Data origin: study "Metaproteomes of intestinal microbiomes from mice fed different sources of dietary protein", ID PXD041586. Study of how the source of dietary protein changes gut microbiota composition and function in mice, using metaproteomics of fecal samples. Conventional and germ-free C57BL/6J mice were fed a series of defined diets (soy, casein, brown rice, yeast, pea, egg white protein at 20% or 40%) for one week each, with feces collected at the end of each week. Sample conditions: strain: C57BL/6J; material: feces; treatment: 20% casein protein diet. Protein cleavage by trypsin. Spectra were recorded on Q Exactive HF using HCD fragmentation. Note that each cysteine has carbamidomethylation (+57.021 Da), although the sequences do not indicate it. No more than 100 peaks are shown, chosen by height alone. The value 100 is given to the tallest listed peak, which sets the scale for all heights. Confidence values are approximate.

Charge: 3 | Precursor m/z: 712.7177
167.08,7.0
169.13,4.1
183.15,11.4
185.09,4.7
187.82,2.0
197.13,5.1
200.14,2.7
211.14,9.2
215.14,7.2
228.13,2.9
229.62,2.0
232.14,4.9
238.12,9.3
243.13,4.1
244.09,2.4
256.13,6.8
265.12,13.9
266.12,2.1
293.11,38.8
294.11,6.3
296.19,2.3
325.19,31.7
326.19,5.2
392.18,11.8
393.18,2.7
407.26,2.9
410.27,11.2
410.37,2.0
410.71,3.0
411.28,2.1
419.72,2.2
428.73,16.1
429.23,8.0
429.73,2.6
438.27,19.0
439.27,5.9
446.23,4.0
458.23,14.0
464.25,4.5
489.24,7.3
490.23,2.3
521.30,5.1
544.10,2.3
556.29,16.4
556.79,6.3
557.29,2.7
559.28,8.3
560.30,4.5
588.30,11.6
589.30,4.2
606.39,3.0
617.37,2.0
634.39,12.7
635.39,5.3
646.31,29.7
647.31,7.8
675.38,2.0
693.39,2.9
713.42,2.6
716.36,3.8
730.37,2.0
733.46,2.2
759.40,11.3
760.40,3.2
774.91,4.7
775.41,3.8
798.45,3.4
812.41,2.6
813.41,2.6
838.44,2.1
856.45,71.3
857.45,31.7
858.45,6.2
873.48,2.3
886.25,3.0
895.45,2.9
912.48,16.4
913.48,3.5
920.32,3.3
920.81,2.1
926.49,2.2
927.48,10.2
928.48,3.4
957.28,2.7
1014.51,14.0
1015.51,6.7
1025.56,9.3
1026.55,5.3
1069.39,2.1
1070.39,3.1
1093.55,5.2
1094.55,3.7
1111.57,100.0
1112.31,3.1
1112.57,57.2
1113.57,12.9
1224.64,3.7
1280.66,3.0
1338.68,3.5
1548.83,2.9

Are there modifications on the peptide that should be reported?
No modifications to list.

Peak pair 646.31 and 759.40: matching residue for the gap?
The two peaks differ by 113.09; this matches leucine or isoleucine (L/I), residue mass 113.08.

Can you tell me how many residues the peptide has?
20 amino acid residues.

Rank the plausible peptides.
#1 YEVPVPLNIPSAPLSTPEGR (high)

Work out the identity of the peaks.
int. PS-H2O at 167.08; int. VP-CO at 169.13; int. PL-CO at 183.15; int. PS at 185.09; int. VP at 197.13; int. LN-CO at 200.14; int. PL at 211.14; int. LN at 228.13; y4++ at 229.62; y2 at 232.14; int. PSA-H2O at 238.12; int. PSA at 256.13; a2 at 265.12; a2 isotope at 266.12; b2 at 293.11; b2 isotope at 294.11; int. VPV at 296.19; int. PLN at 325.19; int. PLN isotope at 326.19; b3 at 392.18; b3 isotope at 393.18; int. PVPL at 407.26; y8-H2O++ at 419.72; y8++ at 428.73; y8++ isotope at 429.23; y8++ 2nd isotope at 429.73; int. PLNI at 438.27; int. PLNI isotope at 439.27; y4 at 458.23; y9++ at 464.25; b4 at 489.24; int. PVPLN at 521.30; y11++ at 556.29; y11++ isotope at 556.79; y11++ 2nd isotope at 557.29; y5 at 559.28; b5 at 588.30; b5 isotope at 589.30; int. PVPLNI at 634.39; int. PVPLNI isotope at 635.39; y6 at 646.31; y6 isotope at 647.31; y7 at 759.40; y7 isotope at 760.40; y15++ at 774.91; y15++ isotope at 775.41; y8-H2O at 838.44; y8 at 856.45; y8 isotope at 857.45; y8 2nd isotope at 858.45; b8-NH3 at 895.45; b8 at 912.48; b8 isotope at 913.48; y9 at 927.48; y9 isotope at 928.48; y10 at 1014.51; y10 isotope at 1015.51; b9 at 1025.56; y11-H2O at 1093.55; y11-H2O isotope at 1094.55; y11 at 1111.57; y11 isotope at 1112.57; y11 2nd isotope at 1113.57; y12 at 1224.64; y13 at 1338.68; y15 at 1548.83

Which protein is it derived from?
Sucrase-isomaltase, intestinal (Mgam, A0A571BF69, Mus musculus), residues 1036 to 1055.

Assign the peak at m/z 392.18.
m/z 392.18 = b3; the first 3 residues (YEV), charge 1+.